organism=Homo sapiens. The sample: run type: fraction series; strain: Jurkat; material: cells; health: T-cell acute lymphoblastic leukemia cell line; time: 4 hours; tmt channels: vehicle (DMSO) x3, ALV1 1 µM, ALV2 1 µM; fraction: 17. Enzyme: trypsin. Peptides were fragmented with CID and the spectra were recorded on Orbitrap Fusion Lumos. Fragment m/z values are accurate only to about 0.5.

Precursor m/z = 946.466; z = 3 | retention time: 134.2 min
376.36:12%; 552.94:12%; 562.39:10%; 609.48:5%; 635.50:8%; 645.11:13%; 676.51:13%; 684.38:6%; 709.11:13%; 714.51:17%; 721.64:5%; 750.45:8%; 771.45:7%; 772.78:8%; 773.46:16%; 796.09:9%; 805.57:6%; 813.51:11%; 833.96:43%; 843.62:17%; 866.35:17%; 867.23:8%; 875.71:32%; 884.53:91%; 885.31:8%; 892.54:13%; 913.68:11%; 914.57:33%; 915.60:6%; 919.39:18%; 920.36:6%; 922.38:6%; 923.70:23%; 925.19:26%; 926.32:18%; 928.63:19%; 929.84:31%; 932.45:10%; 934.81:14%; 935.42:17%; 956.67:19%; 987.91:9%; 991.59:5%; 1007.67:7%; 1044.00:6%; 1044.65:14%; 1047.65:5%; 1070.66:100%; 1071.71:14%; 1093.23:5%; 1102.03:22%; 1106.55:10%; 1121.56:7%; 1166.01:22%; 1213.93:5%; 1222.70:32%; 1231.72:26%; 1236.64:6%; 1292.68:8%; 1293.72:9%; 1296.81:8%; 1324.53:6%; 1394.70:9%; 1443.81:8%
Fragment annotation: y6++ 376.36, y10 1293.72, b7 1047.65, b8++ +G 552.94, b9++ +L 609.48, b10++ +A 645.11, b11++ +Q 709.11, b12++ +Q 772.78, b13++ +W 866.35, b14++ +D 923.70, b16++ +QL 1044.00, b17++ +D 1102.03, b18++ +Q 1166.01, b14-H2O++ 914.57
Peptide: (tmt)-YTEHSTVGLAQQWDQLDQLGM(diox)R
Estimated confidence: 0.80
Next best: none found
Precursor neutral mass: 2836.376 Da